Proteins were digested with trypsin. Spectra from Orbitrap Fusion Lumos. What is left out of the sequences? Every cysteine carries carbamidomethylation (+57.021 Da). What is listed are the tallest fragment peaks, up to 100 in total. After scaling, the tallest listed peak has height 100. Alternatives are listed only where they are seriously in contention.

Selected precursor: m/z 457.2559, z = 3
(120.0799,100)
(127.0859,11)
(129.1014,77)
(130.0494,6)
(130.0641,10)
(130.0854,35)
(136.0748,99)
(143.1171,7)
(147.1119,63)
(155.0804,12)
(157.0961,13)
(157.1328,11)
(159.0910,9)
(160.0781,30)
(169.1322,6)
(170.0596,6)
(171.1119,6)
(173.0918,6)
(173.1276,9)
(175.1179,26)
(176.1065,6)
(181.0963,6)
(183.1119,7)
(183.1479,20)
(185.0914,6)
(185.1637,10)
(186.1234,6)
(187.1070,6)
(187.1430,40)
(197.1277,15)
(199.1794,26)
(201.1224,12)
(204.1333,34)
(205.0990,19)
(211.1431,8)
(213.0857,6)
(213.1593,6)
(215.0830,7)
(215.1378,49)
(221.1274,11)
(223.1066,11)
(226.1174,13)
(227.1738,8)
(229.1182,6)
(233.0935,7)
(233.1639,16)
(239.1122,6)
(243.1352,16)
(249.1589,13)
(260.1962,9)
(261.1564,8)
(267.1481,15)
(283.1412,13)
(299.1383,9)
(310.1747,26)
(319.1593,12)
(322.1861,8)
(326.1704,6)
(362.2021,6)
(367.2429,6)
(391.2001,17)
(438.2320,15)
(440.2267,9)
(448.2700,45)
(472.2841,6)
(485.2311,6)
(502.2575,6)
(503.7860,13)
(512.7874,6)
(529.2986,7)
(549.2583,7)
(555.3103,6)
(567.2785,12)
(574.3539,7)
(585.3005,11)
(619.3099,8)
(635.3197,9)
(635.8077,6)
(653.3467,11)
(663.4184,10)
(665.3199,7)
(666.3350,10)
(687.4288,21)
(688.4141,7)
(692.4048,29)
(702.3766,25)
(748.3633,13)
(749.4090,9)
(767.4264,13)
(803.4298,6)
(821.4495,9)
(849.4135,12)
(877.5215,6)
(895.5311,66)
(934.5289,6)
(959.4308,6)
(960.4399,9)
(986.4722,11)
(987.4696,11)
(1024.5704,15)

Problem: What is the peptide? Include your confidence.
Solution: {"MTLEPIRPLN[Deamidated]GK": "99%"}

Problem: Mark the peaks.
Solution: y1-H2O 129.1014, y1-NH3 130.0854, y1 147.1119, y2-H2O 186.1234, y2-NH3 187.1070, y2 204.1333, a2 205.0990, b2-H2O 215.0830, b2 233.0935, y3 319.1593, internal PLN[Deamidated] 326.1704, internal PIR 367.2429, y8(2+) 448.2700, y9-H2O(2+) 503.7860, y9(2+) 512.7874, y5 529.2986, internal PIRPLN[Deamidated] 692.4048, y8 895.5311, y9 1024.5704

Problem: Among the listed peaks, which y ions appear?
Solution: y1, y2, y3, y5, y8 and y9.

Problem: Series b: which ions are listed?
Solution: b2.

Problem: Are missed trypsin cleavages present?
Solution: The peptide contains none.